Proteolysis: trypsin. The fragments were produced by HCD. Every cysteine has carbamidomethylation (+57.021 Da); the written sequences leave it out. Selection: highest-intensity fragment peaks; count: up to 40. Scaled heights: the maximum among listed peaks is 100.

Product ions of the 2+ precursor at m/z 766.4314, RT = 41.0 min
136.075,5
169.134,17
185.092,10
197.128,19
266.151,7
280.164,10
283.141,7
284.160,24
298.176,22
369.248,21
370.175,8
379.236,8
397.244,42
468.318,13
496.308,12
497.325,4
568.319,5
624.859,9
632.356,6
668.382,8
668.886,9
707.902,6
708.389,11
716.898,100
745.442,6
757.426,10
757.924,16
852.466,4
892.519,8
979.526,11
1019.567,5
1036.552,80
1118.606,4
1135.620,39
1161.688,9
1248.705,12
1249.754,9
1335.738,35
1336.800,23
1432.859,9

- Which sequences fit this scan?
  VPSLVGSFIRSQNK (0.99)

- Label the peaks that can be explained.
  y8	979.526
y9	1036.552
y10	1135.620
y10^2	568.319
y11	1248.705
y11^2	624.859
y12	1335.738
y13^2	716.898
b2	197.128
b3	284.160
b4	397.244
b5	496.308
y13-17^2	708.389
b3-18	266.151
b4-18	379.236
a2	169.134
a4	369.248
a5	468.318
prec-18^2	757.426
prec-17^2	757.924
PS internal	185.092
PSL-18 internal	280.164
PSL internal	298.176

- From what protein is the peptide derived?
  Glutathione S-transferase omega-1 (GSTO1, P78417), residues 123 to 136.

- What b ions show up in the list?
  b2, b3, b4 and b5.

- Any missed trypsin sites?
  The sequence shows 1: after R10.

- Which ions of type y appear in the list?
  y8, y9, y10, y11, y12 and y13.